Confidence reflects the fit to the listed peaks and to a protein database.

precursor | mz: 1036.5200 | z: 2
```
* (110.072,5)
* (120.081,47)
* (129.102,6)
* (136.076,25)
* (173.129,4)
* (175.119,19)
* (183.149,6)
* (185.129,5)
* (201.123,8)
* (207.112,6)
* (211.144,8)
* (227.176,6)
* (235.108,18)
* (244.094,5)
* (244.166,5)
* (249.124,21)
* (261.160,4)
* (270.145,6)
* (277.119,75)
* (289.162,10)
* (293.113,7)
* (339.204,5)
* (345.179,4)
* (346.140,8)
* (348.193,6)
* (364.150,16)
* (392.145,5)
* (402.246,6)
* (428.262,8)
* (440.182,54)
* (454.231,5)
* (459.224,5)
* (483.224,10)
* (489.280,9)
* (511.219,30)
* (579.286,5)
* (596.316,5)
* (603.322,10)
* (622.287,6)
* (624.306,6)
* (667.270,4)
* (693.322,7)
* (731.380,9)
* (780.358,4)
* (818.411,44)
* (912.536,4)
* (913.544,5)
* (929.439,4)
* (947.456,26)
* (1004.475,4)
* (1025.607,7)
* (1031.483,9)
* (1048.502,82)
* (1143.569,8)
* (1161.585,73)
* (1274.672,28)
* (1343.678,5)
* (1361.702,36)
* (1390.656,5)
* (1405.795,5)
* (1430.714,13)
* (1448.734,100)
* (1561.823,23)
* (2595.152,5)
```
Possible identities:
  FEYAISSLITESQNSLNR: 0.99
Formula: C90H142N24O32 | Monoisotopic mass: 2071.0222 Da | Share of listed intensity explained: 87% | Bonds covered: 16 of 17 | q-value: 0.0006
Labelled peaks:
y(13): 1448.73
y(9): 1048.50
b(2): 277.12
y(10): 1161.59
b(3): 440.18
immonium F: 120.08
y(7): 818.41
y(12): 1361.70
b(4): 511.22
y(11): 1274.67
y(8): 947.46
immonium Y: 136.08
y(14): 1561.82
a(2): 249.12
y(1): 175.12
YA internal: 235.11
EYA internal: 364.15
y(13)-H2O: 1430.71
y(5): 603.32
a(4): 483.22
y(2): 289.16
y(4): 489.28
y(9)-NH3: 1031.48
y(6): 731.38
EYA-H2O internal: 346.14
y(10)-H2O: 1143.57
IS internal: 201.12
b(6)-H2O: 693.32
EY internal: 293.11
b(5): 624.31
YAI internal: 348.19
y(3): 402.25
LI internal: 227.18
YA-CO internal: 207.11
AI internal: 185.13
b(7)-H2O: 780.36
y(8)-H2O: 929.44
IS-CO internal: 173.13

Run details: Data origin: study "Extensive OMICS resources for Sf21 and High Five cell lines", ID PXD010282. Species listed for the study: Spodoptera frugiperda and Trichoplusia ni. Recorded for this sample: strain: Sf21; material: cells; extract: tryptic peptides, high pH reversed-phase prefractionated; method: MaxQuant Andromeda peak list, HCD FTMS. Protein digestion was performed with trypsin. Charge deconvolution was applied to those fragments whose charge was readable.